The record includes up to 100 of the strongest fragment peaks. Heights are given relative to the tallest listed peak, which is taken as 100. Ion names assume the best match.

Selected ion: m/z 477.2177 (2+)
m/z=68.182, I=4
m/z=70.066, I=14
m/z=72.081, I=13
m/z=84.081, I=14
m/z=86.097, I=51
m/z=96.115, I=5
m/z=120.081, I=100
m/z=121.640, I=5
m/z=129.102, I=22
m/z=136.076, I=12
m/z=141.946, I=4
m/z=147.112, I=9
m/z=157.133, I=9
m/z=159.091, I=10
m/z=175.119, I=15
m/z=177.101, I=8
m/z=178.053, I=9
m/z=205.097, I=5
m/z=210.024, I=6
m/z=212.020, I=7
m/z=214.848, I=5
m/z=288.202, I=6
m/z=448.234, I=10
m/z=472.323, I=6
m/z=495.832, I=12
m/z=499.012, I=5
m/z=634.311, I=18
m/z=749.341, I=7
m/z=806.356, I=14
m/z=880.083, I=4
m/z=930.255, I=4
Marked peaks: imm F (120.081) | imm L/I (86.097) | y4 (634.311) | y1 (175.119) | y6 (806.356) | y3 (448.234) | imm W (159.091) | a2 (177.101) | y5 (749.341) | y2 (288.202) | b2 (205.097)
Peptide call: FGDWC(cam)IR
Match confidence: 0.99
Modifications: carbamidomethylation on C5; Chemical formula: C43H60N12O11S; Calculated mass: 952.4225 Da; Intensity explained: 59%; Bond coverage: 6 of 6; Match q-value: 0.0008; Taxon: Aspergillus brasiliensis; Residues the ladder does not order: none

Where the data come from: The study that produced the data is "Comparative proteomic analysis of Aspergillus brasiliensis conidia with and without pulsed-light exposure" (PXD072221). Sample species: Aspergillus brasiliensis CBS 101740. Recorded for this sample: strain: CBS 101740; material: conidia; treatment: untreated control; dose: 0 J/cm2. Digested with trypsin. Spectra were acquired on Q Exactive HF.